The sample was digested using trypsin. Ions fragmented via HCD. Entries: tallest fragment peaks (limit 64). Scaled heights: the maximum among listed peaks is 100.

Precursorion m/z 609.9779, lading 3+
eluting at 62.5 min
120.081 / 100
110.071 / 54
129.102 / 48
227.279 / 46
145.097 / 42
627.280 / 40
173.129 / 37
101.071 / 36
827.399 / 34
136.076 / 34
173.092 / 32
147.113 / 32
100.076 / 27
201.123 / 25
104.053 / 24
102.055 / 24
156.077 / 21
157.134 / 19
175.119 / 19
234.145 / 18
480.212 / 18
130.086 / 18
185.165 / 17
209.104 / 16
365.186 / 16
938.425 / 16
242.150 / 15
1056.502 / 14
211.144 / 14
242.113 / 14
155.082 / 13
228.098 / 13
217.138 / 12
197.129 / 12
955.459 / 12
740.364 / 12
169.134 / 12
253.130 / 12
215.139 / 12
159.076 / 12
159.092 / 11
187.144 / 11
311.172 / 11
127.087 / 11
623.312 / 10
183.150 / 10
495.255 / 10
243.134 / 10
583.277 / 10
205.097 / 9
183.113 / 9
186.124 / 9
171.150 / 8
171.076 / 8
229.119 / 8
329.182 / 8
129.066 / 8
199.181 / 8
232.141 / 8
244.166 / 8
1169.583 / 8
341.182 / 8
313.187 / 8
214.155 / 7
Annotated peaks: 101.071 [immonium Q], 104.053 [immonium M], 120.081 [immonium F], 129.102 [y1-H2O+], 130.086 [y1-NH3+], 145.097 [a2+], 147.113 [y1+], 155.082 [b2-H2O+], 173.092 [b2+], 234.145 [y2+], 242.113 [b3-H2O+], 311.172 [internal SLQ-H2O], 329.182 [internal SLQ], 365.186 [y3+], 480.212 [y4+], 627.280 [y5+], 740.364 [y6+], 827.399 [y7+], 938.425 [y8-NH3+], 955.459 [y8+], 1056.502 [y9+], 1169.583 [y10+]
Hits:
1. ATSASLQLTQSIFDMSK (confidence 99%)
Molecular formula: C78H130N20O28S; Precursor error: +1.9 ppm; Matched intensity: 47%; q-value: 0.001; Precursor neutral mass: 1826.912 Da; Termini: one end was not made by the enzyme; Stretches of unproven order: A1-T2, S3-Q7